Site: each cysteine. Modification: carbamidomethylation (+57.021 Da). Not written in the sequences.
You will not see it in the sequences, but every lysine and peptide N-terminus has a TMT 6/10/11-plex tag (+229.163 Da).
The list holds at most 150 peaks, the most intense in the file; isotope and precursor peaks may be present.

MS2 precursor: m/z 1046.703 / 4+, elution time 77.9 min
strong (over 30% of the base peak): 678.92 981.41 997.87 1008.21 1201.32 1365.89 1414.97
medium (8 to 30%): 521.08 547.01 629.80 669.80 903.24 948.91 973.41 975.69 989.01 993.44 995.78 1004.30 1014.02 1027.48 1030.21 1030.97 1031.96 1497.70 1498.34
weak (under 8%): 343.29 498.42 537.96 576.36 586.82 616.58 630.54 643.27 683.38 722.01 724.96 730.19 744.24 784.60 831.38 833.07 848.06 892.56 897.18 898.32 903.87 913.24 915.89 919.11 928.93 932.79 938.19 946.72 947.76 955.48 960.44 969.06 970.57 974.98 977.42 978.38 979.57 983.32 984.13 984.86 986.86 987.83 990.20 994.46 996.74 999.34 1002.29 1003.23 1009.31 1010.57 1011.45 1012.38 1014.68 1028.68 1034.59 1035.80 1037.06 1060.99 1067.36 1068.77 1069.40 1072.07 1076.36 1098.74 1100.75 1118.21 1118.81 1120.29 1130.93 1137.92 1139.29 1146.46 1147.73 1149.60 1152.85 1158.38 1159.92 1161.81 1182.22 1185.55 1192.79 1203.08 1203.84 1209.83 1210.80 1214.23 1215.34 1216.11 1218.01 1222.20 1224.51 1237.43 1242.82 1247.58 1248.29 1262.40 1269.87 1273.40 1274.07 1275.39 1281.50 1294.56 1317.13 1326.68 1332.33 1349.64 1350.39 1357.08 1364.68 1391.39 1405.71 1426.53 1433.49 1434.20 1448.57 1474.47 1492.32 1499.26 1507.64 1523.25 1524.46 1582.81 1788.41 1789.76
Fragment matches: 343.29 -> y3 +PAR; 643.27 -> y7; 995.78 -> y11; 547.01 -> y12++ +P; 678.92 -> y14++ +PS(+79.97); 948.91 -> y18++; 683.38 -> b4; 521.08 -> b5++ +K; 1137.92 -> b6 +P; 1414.97 -> b19++; 629.80 -> y14-H3PO4++; 1365.89 -> b19-H3PO4++; 1497.70 -> b21-H3PO4++; 996.74 -> y11 isotope
Proposed peptide: QVLLKPQVS(+79.97)EDDDDS(+79.97)DT(+79.97)DEPS(+79.97)PPPASGAATPAR
ID confidence: fairly high, 85%
Alternatives: none
Mods: phosphorylation on S9, phosphorylation on S15, phosphorylation on T17 and phosphorylation on S21
Chemical formula: C158[13C]8H269N41[15N]2O74P4
Calculated monoisotopic mass: 4182.7768 Da
Explained intensity: 24%
From protein: MLX-interacting protein (MLXIP, Q9HAP2)
Organism: Homo sapiens
Residues whose order the peaks leave open: Q1-L4, Q7-S15, D16-E19, P20-S21, P23-S26, G27-T30, P31-R33

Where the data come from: Source organism: Homo sapiens. Experimental condition: strain: HEK293T; material: cells; extract: phosphopeptide enrichment (Fe-NTA); fraction: 5. enzyme=trypsin. Instrument: Orbitrap Fusion Lumos, CID. Fragment tolerance: 0.5 m/z.